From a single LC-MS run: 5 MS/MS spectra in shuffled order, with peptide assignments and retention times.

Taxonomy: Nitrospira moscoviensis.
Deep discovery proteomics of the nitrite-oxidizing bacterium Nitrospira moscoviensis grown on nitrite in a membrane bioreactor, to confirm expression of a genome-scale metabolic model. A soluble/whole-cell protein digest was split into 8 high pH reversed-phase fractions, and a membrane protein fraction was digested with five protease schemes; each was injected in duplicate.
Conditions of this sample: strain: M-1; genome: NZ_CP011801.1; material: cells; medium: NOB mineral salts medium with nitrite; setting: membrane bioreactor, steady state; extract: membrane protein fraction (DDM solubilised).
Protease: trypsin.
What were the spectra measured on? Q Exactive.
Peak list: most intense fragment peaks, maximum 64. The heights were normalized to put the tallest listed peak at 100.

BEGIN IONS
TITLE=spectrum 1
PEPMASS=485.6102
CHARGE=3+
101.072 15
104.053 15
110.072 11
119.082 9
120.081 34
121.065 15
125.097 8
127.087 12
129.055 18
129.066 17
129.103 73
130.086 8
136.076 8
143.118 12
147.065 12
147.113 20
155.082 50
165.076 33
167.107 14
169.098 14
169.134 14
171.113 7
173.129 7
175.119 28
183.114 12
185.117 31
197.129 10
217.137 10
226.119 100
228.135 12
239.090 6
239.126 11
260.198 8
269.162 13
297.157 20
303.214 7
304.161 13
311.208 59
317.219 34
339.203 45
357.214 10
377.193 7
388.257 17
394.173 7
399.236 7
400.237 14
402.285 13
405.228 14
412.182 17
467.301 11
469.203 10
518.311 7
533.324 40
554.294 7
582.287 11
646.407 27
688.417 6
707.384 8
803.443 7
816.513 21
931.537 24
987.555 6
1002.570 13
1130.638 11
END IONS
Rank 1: GAVPGAAN[+0.9840]GLIMVRK
How sure: 99%
Peak annotations:
147.11,y_1
303.21,y_2
402.29,y_3
533.32,y_4
646.41,y_5
816.51,y_7
931.54,y_8
1002.57,y_9
1130.64,y_11
129.07,b_2
228.14,b_3
129.10,y_1-H2O
130.09,y_1-NH3
101.07,a_2
226.12,int PGA
297.16,int PGAA
412.18,int PGAAN[+0.9840]
469.20,int PGAAN[+0.9840]G
104.05,M immonium
Elution time: 20.3 minutes

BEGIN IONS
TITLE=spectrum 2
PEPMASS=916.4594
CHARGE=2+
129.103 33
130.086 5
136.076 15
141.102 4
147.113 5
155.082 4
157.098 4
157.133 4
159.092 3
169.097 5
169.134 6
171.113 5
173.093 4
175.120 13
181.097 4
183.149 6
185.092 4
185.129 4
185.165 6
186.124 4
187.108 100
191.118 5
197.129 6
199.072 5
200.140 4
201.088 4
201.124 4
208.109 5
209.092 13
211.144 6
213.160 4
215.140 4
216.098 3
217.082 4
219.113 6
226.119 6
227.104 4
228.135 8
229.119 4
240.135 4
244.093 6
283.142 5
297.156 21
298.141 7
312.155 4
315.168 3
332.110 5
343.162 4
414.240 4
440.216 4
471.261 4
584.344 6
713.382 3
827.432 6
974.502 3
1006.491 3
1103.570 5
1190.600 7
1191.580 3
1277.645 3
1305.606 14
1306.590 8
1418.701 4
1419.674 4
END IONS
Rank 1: DGKLGIENFSEDLVQPA
How sure: 99%
Peak annotations:
187.11,y_2
315.17,y_3
414.24,b_4
471.26,b_5
584.34,b_6
713.38,b_7
827.43,b_8
974.50,b_9
1305.61,b_12
1418.70,b_13
169.10,y_2-H2O
297.16,y_3-H2O
298.14,y_3-NH3
283.14,b_3-H2O
332.11,int SED
Elution time: 34.5 minutes

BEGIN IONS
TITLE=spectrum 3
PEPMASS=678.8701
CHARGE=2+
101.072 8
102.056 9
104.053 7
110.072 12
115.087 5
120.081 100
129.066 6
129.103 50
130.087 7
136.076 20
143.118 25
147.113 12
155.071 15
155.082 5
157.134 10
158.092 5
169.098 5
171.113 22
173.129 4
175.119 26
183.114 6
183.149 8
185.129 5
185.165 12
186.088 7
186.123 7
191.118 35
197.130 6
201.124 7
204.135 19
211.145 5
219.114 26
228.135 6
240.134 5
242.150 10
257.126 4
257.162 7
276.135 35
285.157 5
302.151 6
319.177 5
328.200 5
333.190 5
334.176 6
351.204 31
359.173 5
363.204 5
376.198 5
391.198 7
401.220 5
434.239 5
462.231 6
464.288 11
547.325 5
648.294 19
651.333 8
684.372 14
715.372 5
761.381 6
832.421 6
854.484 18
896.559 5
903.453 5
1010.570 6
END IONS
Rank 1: FAGAGVGIGYIFGK
How sure: 99%
Peak annotations:
147.11,y_1
204.14,y_2
351.20,y_3
464.29,y_4
684.37,y_6
854.48,y_8
1010.57,y_10
219.11,b_2
276.14,b_3
129.10,y_1-H2O
130.09,y_1-NH3
186.12,y_2-H2O
333.19,y_3-H2O
334.18,y_3-NH3
191.12,a_2
101.07,int AG-CO
129.07,int AG
143.12,int GI-CO
171.11,int GI
186.09,int GAG
228.14,int AGV
257.13,int AGAG
285.16,int GAGV
391.20,int GIGY
120.08,F immonium
136.08,Y immonium
Elution time: 33.1 minutes

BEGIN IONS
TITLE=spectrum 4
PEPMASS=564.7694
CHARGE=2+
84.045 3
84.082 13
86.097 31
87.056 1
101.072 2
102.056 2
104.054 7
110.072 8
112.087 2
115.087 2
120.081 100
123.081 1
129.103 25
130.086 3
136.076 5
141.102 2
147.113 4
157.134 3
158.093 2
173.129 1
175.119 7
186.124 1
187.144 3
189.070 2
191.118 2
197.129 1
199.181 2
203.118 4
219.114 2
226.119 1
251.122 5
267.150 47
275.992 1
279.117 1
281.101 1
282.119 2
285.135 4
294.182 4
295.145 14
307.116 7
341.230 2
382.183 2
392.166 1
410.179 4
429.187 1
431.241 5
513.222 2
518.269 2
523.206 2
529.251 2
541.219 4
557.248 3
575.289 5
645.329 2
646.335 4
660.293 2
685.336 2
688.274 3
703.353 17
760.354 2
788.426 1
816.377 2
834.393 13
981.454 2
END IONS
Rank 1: FFMGAGSHFK
How sure: 99%
Peak annotations:
147.11,y_1
294.18,y_2
431.24,y_3
518.27,y_4
575.29,y_5
646.34,y_6
703.35,y_7
834.39,y_8
981.45,y_9
295.15,b_2
129.10,y_1-H2O
130.09,y_1-NH3
685.34,y_7-H2O
816.38,y_8-H2O
267.15,a_2
189.07,int MG
251.12,int FM-CO
279.12,int FM
282.12,int GSH
285.14,int HF
429.19,int GSHF
84.08,K-NH3 immonium
104.05,M immonium
110.07,H immonium
120.08,F immonium
Elution time: 18.2 minutes

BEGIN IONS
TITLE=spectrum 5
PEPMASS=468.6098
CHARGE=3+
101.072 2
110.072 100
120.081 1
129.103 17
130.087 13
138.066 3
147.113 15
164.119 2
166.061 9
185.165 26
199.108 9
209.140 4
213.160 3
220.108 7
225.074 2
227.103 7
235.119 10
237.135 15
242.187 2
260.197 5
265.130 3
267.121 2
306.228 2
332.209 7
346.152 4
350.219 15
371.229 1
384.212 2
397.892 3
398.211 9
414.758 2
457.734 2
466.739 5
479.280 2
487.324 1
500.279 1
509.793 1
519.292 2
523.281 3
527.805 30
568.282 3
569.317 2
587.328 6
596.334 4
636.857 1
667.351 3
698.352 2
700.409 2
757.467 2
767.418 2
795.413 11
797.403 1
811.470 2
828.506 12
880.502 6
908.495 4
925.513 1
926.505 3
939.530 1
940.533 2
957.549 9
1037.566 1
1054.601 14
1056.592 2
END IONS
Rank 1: IVHPEANRVQIK
How sure: 99%
Peak annotations:
147.11,y_1
260.20,y_2
487.32,y_4
757.47,y_6
828.51,y_7
414.76,y_7^2
957.55,y_8
479.28,y_8^2
1054.60,y_9
527.81,y_9^2
596.33,y_10^2
397.89,y_10^3
213.16,b_2
350.22,b_3
129.10,y_1-H2O
130.09,y_1-NH3
242.19,y_2-H2O
371.23,y_3-NH3
939.53,y_8-H2O
1037.57,y_9-NH3
519.29,y_9-NH3^2
587.33,y_10-H2O^2
636.86,y_11-H2O^2
332.21,b_3-H2O
185.17,a_2
199.11,int PE-CO
209.14,int VH-CO
227.10,int PE
235.12,int HP
237.14,int VH
568.28,int PEANR
667.35,int PEANRV
101.07,Q immonium
110.07,H immonium
Elution time: 10.6 minutes